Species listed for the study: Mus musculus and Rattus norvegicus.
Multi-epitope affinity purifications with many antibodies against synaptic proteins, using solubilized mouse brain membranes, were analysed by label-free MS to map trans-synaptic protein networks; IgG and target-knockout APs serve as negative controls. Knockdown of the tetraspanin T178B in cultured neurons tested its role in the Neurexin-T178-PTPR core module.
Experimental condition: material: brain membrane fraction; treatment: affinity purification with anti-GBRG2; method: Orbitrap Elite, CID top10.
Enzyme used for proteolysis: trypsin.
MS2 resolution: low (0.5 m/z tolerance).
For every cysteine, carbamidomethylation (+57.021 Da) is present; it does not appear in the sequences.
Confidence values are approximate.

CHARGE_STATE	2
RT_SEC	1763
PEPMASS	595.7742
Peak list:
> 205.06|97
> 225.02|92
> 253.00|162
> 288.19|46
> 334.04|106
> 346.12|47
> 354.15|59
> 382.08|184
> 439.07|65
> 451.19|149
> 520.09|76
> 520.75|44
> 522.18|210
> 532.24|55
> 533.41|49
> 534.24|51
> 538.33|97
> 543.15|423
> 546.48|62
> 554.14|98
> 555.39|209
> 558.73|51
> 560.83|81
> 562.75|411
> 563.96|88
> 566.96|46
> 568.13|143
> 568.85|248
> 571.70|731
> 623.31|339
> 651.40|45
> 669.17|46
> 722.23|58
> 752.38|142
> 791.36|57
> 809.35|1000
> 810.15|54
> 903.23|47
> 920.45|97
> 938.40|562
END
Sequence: (+27.99)-SHEGETAYIR 0.45; alternatively S(+27.99)HEGETAYIR 0.40
Measured neutral mass: 1189.534 Da
Ion assignments (first sequence):
m/z 288.19: y2
m/z 451.19: y3
m/z 522.18: y4
m/z 623.31: y5
m/z 752.38: y6
m/z 809.35: y7
m/z 938.40: y8
m/z 538.33: y9++
m/z 253.00: b2
m/z 382.08: b3
m/z 439.07: b4
m/z 568.13: b5
m/z 669.17: b6
m/z 903.23: b8
m/z 791.36: y7-H2O
m/z 920.45: y8-H2O
m/z 722.23: b7-H2O
m/z 225.02: a2
m/z 354.15: a3
m/z 810.15: y7 13C